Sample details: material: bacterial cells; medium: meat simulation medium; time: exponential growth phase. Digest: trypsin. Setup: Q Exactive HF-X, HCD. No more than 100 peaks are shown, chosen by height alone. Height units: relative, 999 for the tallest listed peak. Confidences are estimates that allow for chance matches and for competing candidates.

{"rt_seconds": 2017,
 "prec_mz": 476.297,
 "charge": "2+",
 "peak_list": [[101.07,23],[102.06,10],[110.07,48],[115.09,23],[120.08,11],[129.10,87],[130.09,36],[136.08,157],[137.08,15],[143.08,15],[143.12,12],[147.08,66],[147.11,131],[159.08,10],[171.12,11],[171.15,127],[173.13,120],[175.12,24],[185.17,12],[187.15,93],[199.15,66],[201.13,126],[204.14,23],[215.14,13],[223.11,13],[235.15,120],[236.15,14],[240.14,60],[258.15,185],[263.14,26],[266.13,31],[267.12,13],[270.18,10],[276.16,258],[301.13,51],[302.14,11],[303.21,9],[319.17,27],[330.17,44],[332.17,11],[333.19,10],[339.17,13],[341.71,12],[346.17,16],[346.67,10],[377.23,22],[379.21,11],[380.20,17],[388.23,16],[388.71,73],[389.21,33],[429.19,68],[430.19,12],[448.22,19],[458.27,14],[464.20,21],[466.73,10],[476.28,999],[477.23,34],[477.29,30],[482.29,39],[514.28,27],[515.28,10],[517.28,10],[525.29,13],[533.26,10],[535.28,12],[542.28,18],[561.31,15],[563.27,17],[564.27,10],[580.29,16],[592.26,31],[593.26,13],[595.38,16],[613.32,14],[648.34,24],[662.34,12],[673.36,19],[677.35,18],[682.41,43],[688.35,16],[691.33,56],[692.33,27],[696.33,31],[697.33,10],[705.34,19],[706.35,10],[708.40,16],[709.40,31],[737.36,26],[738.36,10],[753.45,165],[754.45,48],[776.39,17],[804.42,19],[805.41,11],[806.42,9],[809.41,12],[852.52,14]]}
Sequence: VVASLGHIR
Chance of being right: 99%
Mods: none
Monoisotopic mass: 950.5661 Da
Share of listed intensity explained: 14%
Peak annotations: 110.07 Imm-H; 171.15 a2; 175.12 y1; 199.15 b2; 270.18 b3; 333.19 y6-NH3 2+; 341.71 y6 2+; 377.23 y7 2+; 482.29 y4; 595.38 y5; 682.41 y6; 753.45 y7; 754.45 y7 isotope; 852.52 y8